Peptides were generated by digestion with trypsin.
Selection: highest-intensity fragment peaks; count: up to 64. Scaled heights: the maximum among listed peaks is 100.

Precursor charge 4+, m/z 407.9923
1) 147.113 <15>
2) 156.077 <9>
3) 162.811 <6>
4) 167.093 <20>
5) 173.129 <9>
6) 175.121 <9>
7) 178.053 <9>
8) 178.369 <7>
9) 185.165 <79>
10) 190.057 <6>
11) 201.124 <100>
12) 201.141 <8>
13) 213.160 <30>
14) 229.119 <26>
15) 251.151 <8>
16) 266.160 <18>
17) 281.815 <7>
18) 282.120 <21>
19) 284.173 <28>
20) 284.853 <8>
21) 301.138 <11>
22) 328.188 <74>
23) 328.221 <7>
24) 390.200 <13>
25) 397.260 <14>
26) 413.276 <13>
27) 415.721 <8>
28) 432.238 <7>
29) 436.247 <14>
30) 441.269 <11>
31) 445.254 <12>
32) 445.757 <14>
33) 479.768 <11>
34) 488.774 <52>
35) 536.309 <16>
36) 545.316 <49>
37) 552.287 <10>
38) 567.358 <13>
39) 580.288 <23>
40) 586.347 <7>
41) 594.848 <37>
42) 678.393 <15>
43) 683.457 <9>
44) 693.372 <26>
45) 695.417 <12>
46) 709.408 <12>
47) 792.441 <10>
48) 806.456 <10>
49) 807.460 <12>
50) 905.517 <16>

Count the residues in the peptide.
It contains 14 residues.

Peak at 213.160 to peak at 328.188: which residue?
The difference is 115.028, which corresponds to aspartate (D), residue mass 115.027.

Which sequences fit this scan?
IVDIVLSH[Carbamidomethyl]QGIIHK
Match confidence: 0.90

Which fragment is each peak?
147.113: y1
173.129: internal LS-CO
185.165: a2
201.124: internal LS
213.160: b2
229.119: internal DI
251.151: internal IH
266.160: y2-H2O
282.120: internal SH[Carbamidomethyl]
284.173: y2
328.188: b3
397.260: y3
413.276: a4
441.269: b4
445.254: y7 2+
479.768: y8-H2O 2+
488.774: y8 2+
536.309: y9-H2O 2+
545.316: y9 2+
567.358: y5
594.848: y10 2+
678.393: y6-NH3
695.417: y6

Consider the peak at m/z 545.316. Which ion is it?
m/z 545.316 is assigned as y9 2+, that is, the last 9 residues (LSHQGIIHK), charge 2+.